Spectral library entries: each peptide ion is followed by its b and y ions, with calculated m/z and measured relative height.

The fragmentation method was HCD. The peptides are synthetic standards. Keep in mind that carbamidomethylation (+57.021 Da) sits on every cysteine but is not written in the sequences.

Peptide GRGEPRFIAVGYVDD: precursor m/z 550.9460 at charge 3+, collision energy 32
134.045:22(y1+) 214.130:1(b2+) 249.072:40(y2+) 327.178:1(b6++) 348.140:3(y3+) 400.194:8(b4+) 457.254:2(b8++) 492.772:8(b9++) 542.307:10(b10++) 570.817:49(b11++)
652.349:100(b12++) 653.348:27(b6+) 701.883:33(b13++) 759.397:27(b14++) 1303.691:1(b12+)

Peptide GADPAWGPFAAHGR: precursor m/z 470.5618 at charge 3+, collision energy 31
129.066:48(b2+) 175.119:14(y1+) 185.103:4(y3++) 220.622:2(y4++) 232.140:14(y2+) 244.093:27(b3+) 256.140:4(y5++) 329.675:4(y6++) 341.146:3(b4+) 369.199:32(y3+)
378.201:66(y7++) 406.712:78(y8++) 440.236:42(y4+) 499.751:48(y9++) 511.274:49(y5+) 535.270:27(y10++) 583.796:23(y11++) 658.342:29(y6+) 755.395:50(y7+) 812.416:100(y8+)
998.495:29(y9+) 1069.533:12(y10+)

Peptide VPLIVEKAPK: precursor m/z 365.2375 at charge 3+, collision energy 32
122.586:1(y2++) 147.113:21(y1+) 158.105:1(y3++) 197.128:8(b2+) 222.152:4(y4++) 244.166:100(y2+) 286.674:1(y5++) 310.213:6(b3+) 315.203:53(y3+) 336.208:10(y6++)
392.750:17(y7++) 423.297:16(b4+) 443.298:29(y4+) 449.292:15(y8++) 497.818:12(y9++) 522.365:1(b5+) 572.340:39(y5+) 671.409:80(y6+) 784.493:50(y7+) 897.577:17(y8+)

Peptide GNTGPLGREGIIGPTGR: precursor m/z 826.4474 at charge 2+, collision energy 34
172.072:41(b2+) 175.119:65(y1+) 232.140:20(y2+) 273.119:15(b3+) 330.141:10(b4+) 430.241:26(y4+) 470.236:58(b10++) 487.262:100(y5+) 528.301:6(y10++) 556.812:11(y11++)
583.320:13(b12++) 600.346:62(y6+) 661.881:19(y13++) 690.391:33(y14++) 713.430:12(y7+) 740.915:22(y15++) 753.400:23(b8+) 770.452:71(y8+) 882.443:30(b9+) 899.495:69(y9+)
939.464:16(b10+) 1052.548:43(b11+) 1112.617:7(y11+) 1165.632:42(b12+) 1222.654:36(b13+) 1477.776:14(b16+)

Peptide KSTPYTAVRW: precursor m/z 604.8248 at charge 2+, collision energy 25
205.097:1(y1+) 216.134:9(b2+) 317.182:21(b3+) 361.198:3(y2+) 398.211:1(y6++) 446.737:12(y7++) 460.267:2(y3+) 497.261:18(y8++) 502.780:10(b9++) 531.304:5(y4+)
577.298:1(b5+) 632.352:9(y5+) 678.346:2(b6+) 795.415:7(y6+) 848.451:4(b8+) 892.468:100(y7+) 993.515:27(y8+) 1080.547:63(y9+)

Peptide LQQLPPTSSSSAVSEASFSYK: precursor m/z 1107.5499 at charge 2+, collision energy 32
147.113:3(y1+) 242.150:49(b2+) 310.176:4(y2+) 370.208:71(b3+) 397.208:5(y3+) 483.293:13(b4+) 544.277:3(y4+) 580.345:2(b5+) 631.309:5(y5+) 702.346:6(y6+)
778.446:1(b7+) 817.881:5(y16++) 831.388:3(y7+) 865.478:1(b8+) 866.407:100(y17++) 918.420:14(y8+) 1017.489:5(y9+) 1088.526:3(y10+) 1175.558:4(y11+) 1262.590:5(y12+)
1349.622:5(y13+) 1436.654:4(y14+) 1537.702:4(y15+) 1634.754:13(y16+) 1670.823:4(b17+) 1731.807:61(y17+) 1844.891:2(y18+)

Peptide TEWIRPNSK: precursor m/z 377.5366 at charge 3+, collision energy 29
147.113:34(y1+) 231.098:20(b2+) 234.145:7(y2+) 301.174:8(y5++) 357.716:26(y6++) 445.241:11(y4+) 450.756:100(y7++) 515.277:27(y8++) 601.342:15(y5+) 714.426:15(y6+)

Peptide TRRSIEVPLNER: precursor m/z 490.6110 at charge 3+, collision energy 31
175.119:56(y1+) 207.632:10(b3++) 251.148:8(b4++) 304.162:3(y2+) 307.690:3(b5++) 314.674:57(y5++) 372.212:81(b6++) 418.204:12(y3+) 421.746:37(b7++) 470.272:9(b8++)
485.272:16(y8++) 526.814:17(b9++) 531.289:14(y4+) 583.836:28(b10++) 606.838:5(y10++) 628.341:100(y5+) 648.357:48(b11++) 727.410:36(y6+) 856.452:3(y7+) 969.536:4(y8+)
1056.568:2(y9+)

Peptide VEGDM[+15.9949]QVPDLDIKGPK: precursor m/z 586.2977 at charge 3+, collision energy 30
147.113:3(y1+) 229.118:17(b2+) 244.166:1(y2+) 271.687:1(y5++) 286.140:1(b3+) 301.187:6(y3+) 329.200:1(y6++) 385.742:4(y7++) 401.167:2(b4+) 429.282:5(y4+)
491.782:35(y9++) 541.316:3(y10++) 542.366:6(y5+) 548.202:5(b5+) 657.393:8(y6+) 676.261:22(b6+) 678.863:3(y12++) 736.377:1(y13++) 757.364:2(b14++) 764.887:16(y14++)
770.477:10(y7+) 775.329:5(b7+) 829.409:7(y15++) 885.504:8(y8+) 982.557:100(y9+) 987.409:1(b9+) 1081.625:5(y10+) 1209.684:1(y11+)

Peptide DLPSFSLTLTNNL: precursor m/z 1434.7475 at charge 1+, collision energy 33
229.118:26(b2+) 246.145:25(y2+) 326.171:25(b3+) 360.188:30(y3+) 413.203:35(b4+) 461.235:45(y4+) 560.271:34(b5+) 574.320:11(y5+) 647.304:81(b6+) 675.367:25(y6+)
760.388:45(b7+) 861.435:100(b8+) 974.519:21(b9+) 1075.567:24(b10+) 1189.610:28(b11+) 1206.636:18(y11+)